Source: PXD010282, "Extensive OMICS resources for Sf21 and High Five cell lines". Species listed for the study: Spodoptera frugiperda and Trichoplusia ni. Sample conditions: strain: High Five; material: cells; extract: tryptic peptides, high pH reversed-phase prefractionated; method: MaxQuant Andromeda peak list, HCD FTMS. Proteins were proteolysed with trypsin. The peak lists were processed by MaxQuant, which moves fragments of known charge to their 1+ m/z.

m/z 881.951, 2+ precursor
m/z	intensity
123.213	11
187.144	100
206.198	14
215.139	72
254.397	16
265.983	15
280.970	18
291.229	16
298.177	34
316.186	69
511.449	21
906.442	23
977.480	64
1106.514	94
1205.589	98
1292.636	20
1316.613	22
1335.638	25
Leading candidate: TITLEVEASDTIEN(deam)VK
Probability: 75%
Next best: something else (25%)
Labelled peaks: 187.144 = a2, 215.139 = b2, 298.177 = b3-H2O, 316.186 = b3, 906.442 = y8, 977.480 = y9, 1106.514 = y10, 1205.589 = y11, 1316.613 = y12-H2O